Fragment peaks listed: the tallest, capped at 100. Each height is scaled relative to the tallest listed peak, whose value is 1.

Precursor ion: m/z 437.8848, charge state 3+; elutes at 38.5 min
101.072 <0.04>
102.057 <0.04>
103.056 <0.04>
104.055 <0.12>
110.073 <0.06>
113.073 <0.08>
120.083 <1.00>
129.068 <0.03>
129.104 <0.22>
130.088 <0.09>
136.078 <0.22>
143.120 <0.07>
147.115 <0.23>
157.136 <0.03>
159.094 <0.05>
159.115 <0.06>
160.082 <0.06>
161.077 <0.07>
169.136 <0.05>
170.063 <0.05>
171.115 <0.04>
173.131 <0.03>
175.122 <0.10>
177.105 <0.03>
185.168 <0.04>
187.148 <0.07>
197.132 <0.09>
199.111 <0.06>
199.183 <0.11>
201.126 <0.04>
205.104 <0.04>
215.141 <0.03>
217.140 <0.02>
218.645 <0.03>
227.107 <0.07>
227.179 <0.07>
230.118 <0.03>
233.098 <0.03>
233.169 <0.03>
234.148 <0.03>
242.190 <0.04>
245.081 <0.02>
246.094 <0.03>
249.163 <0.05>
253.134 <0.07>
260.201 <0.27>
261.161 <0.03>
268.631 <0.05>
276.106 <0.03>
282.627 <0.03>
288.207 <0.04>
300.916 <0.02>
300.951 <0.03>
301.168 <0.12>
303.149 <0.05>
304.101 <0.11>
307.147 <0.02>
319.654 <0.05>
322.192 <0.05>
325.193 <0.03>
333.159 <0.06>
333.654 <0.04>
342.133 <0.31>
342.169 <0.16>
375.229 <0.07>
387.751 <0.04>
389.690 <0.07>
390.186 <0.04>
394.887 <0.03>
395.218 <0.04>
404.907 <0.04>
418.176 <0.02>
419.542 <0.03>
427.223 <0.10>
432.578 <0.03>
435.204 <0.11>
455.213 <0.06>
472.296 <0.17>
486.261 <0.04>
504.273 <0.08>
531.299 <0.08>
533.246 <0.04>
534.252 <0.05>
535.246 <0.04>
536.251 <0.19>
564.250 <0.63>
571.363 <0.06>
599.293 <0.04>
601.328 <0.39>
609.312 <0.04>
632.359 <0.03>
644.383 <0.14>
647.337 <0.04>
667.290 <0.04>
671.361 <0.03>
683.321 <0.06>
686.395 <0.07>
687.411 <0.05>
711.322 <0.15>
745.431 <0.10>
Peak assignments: 147.115 [y1+], 260.201 [y2+], 375.229 [y3+], 504.273 [y4+], 601.328 [y5+], 301.168 [y5++], 435.204 [b3+], 564.250 [b4+], 282.627 [b4++], 711.322 [b5+], 129.104 [y1-H2O+], 130.088 [y1-NH3+], 242.190 [y2-H2O+], 486.261 [y4-H2O+], 303.149 [b2-NH3+], 418.176 [b3-NH3+], 536.251 [a4+], 683.321 [a5+], 199.111 [int. PE-CO], 227.107 [int. PE], 245.081 [int. DE], 342.133 [int. PED], 102.057 [immonium E], 120.083 [immonium F], 136.078 [immonium Y]
Match: YRDEFPEDIK
Probability correct: 99%
Molecular formula: C59H86N14O20
Calculated monoisotopic mass: 1310.6143 Da
Error: +13.9 ppm
Matched intensity: 53%
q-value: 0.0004
Protein match: GTP diphosphokinase (relP, A0A1D2LK92)
Protein positions: 160-169
Protein's organism: Brochothrix thermosphacta
Precursor neutral mass: 1310.633 Da

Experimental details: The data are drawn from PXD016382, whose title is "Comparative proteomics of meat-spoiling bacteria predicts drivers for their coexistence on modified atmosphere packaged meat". Sample details: material: bacterial cells; medium: meat simulation medium; time: exponential growth phase. Protease used: trypsin. These are HCD spectra acquired on Q Exactive HF-X.